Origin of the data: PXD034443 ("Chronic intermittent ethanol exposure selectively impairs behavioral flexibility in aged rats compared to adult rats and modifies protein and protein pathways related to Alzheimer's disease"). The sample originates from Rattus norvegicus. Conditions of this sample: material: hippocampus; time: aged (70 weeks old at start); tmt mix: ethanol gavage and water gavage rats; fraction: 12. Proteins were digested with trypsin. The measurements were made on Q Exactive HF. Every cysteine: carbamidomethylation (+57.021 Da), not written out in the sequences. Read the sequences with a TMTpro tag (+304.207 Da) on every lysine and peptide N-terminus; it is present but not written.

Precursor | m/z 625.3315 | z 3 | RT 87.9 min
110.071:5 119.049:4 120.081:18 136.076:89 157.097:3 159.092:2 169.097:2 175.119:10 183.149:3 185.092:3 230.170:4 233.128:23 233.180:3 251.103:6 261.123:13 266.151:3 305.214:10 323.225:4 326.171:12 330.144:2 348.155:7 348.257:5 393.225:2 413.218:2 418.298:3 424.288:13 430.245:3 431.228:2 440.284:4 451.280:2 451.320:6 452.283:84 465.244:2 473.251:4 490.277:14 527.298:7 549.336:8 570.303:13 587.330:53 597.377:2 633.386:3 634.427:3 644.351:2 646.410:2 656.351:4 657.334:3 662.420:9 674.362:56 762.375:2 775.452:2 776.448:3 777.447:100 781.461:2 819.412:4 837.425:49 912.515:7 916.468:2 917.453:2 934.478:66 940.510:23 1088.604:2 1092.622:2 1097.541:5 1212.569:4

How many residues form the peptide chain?
13 residues.

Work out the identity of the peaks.
ion	m/z
b4	777.45
imm Y	136.08
b1	452.28
y8	934.48
y6	674.36
y5	587.33
y7	837.43
int. YP-CO	233.13
b5	940.51
imm F	120.08
y4	490.28
a1	424.29
y5-NH3	570.30
int. YP	261.12
int. PID	326.17
tag ion	305.21
y1	175.12
b3	662.42
b2	549.34
int. PYS	348.16
a5	912.52
int. YS	251.10
y9	1097.54
y10	1212.57
y6-H2O	656.35
y4-NH3	473.25
y7-H2O	819.41
int. SP-CO	157.10
a3	634.43
int. SP	185.09
int. PPA	266.15
y6-NH3	657.33
int. PA	169.10
y8-H2O	916.47
int. PPAF	413.22
int. PYS-H2O	330.14
y8-NH3	917.45
y3	393.23

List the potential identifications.
FPIDYPYSPPAFR [confident]

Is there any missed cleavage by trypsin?
No missed cleavages.

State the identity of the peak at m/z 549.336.
m/z 549.336 is identified as b2, representing the first 2 residues (FP), charge 1+.

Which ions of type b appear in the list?
b1, b2, b3, b4 and b5.

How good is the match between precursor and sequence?
m/z calculated: 625.3318. Resulting error: -0.4 ppm.